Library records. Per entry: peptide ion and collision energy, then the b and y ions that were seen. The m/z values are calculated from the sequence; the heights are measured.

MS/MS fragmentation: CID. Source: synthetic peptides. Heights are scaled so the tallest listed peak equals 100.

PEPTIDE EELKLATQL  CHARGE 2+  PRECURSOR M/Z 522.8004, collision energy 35
259.092   10 = b2
260.160   29 = y2
342.700   2 = b6^2+
361.208   100 = y3
372.177   6 = b3
393.224   4 = b7^2+
393.758   8 = y7^2+
432.245   29 = y4
457.253   57 = b8^2+
458.279   18 = y8^2+
500.271   24 = b4
545.329   55 = y5
613.356   4 = b5
673.424   33 = y6
684.393   14 = b6
785.440   12 = b7
786.508   22 = y7
913.499   10 = b8

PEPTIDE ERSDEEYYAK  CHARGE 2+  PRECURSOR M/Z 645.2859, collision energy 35
218.150   13 = y2
286.151   4 = b2
373.183   1 = b3
381.213   18 = y3
455.183   5 = b7^2+
488.210   30 = b4
536.715   3 = b8^2+
544.277   36 = y4
572.233   5 = b9^2+
580.765   100 = y9^2+
617.253   61 = b5
673.319   16 = y5
746.295   44 = b6
802.362   28 = y6
909.358   56 = b7
917.389   3 = y7
1004.421   12 = y8
1072.422   51 = b8
1143.459   58 = b9
1160.522   2 = y9

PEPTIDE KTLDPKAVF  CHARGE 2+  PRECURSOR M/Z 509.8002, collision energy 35
166.086   22 = y1
229.634   2 = b4^2+
230.150   5 = b2
265.155   12 = y2
278.160   14 = b5^2+
281.173   3 = y5^2+
336.192   2 = y3
338.687   2 = y6^2+
342.208   3 = b6^2+
343.234   8 = b3
377.727   7 = b7^2+
395.229   7 = y7^2+
427.261   83 = b8^2+
445.753   7 = y8^2+
458.261   100 = b4
464.287   8 = y4
555.314   3 = b5
561.340   96 = y5
676.366   7 = y6
683.409   20 = b6
754.446   12 = b7
789.451   14 = y7
853.514   19 = b8
890.498   38 = y8

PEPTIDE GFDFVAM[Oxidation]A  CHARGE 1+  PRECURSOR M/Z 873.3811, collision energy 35
308.127   5 = y3
320.124   1 = b3
407.196   6 = y4
467.193   5 = b4
554.264   6 = y5
566.261   36 = b5
637.298   44 = b6
669.291   10 = y6
784.333   100 = b7
816.360   14 = y7

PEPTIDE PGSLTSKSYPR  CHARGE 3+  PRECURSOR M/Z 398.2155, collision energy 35
155.081   8 = b2
175.119   3 = y1
242.114   6 = b3
261.637   2 = y4^2+
272.172   26 = y2
325.685   3 = y5^2+
336.190   4 = b7^2+
355.198   8 = b4
369.201   8 = y6^2+
379.706   14 = b8^2+
419.725   10 = y7^2+
435.235   21 = y3
456.245   6 = b5
461.237   3 = b9^2+
476.267   9 = y8^2+
509.764   2 = b10^2+
519.783   39 = y9^2+
522.267   100 = y4
543.277   7 = b6
548.293   98 = y10^2+
650.362   6 = y5
671.372   7 = b7
737.394   5 = y6

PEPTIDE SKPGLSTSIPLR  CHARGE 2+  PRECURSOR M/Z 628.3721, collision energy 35
216.134   10 = b2
385.256   12 = y3
483.293   2 = b5
498.340   4 = y4
520.809   100 = y10^2+
570.325   2 = b6
584.856   2 = y11^2+
585.372   7 = y5
671.372   2 = b7
686.420   7 = y6
773.452   20 = y7
871.488   4 = b9
886.536   4 = y8
943.557   7 = y9
1040.610   81 = y10

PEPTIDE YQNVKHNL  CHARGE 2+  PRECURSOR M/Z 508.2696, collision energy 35
246.145   14 = y2
292.129   60 = b2
362.709   7 = y6^2+
383.204   32 = y3
385.701   4 = b6^2+
406.172   15 = b3
426.738   12 = y7^2+
442.722   100 = b7^2+
610.367   15 = y5
633.336   4 = b5
724.410   92 = y6
770.394   6 = b6
852.469   1 = y7

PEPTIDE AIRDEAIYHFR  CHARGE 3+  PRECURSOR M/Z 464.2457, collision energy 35
175.119   6 = y1
185.128   2 = b2
228.632   2 = b4^2+
230.127   21 = y3^2+
311.658   42 = y4^2+
322.187   38 = y2
328.672   6 = b6^2+
341.230   2 = b3
368.200   12 = y5^2+
385.214   3 = b7^2+
403.719   16 = y6^2+
456.257   24 = b4
459.246   75 = y3
535.275   8 = b9^2+
585.299   21 = b5
603.804   4 = y9^2+
622.310   100 = y4
656.336   78 = b6
660.346   2 = y10^2+
735.394   7 = y5
769.420   56 = b7
932.484   13 = b8

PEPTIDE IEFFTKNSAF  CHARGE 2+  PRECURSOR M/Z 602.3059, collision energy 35
237.123   6 = y2
243.134   33 = b2
383.710   11 = b6^2+
390.202   15 = b3
438.198   4 = y4
440.732   2 = b7^2+
481.243   10 = y8^2+
484.248   8 = b8^2+
519.766   100 = b9^2+
537.271   12 = b4
545.764   3 = y9^2+
566.293   16 = y5
638.318   7 = b5
667.341   25 = y6
766.413   13 = b6
814.409   26 = y7
880.456   3 = b7
961.478   69 = y8
967.488   8 = b8
1038.526   47 = b9
1090.520   2 = y9

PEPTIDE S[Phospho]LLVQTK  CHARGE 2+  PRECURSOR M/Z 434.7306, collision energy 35
147.113   5 = y1
248.160   18 = y2
281.090   13 = b2
294.689   4 = y5^2+
351.231   1 = y6^2+
376.219   88 = y3
394.174   76 = b3
475.287   100 = y4
493.242   33 = b4
588.372   53 = y5
621.301   7 = b5
701.456   2 = y6
722.348   6 = b6